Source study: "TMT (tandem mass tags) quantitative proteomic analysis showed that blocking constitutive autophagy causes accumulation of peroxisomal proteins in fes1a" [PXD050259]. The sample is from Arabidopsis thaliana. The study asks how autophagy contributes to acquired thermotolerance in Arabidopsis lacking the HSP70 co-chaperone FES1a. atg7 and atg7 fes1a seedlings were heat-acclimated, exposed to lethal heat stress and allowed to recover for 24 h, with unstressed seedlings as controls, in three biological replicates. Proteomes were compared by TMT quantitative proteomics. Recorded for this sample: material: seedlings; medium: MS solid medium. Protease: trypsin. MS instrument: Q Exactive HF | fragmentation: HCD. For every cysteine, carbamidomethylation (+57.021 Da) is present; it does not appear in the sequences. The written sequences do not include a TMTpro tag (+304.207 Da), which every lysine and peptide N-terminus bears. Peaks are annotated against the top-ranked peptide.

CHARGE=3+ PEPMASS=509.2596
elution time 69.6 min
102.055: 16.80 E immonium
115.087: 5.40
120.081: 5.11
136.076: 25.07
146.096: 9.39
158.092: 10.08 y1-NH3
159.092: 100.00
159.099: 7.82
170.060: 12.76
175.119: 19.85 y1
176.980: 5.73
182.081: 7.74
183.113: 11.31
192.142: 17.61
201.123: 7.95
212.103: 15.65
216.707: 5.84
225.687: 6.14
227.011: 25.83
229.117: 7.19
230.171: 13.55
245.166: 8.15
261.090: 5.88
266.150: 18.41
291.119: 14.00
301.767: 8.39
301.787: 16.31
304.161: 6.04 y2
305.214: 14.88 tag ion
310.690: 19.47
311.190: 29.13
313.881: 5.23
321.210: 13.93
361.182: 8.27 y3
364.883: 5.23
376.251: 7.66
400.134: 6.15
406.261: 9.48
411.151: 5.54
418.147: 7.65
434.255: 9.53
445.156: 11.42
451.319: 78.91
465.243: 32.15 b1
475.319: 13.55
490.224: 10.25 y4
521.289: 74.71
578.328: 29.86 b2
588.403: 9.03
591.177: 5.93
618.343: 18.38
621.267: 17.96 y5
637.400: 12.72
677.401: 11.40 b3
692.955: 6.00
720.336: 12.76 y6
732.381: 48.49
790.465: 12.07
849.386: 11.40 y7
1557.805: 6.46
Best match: CIVEVMEGER (0.99)
Chemical formula: C57[13C]7H109N15[15N]2O21S2
Calculated mass: 1524.7601 Da
Backbone bonds with an ion: 9 of 9
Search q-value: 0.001
Residues the ladder does not order: none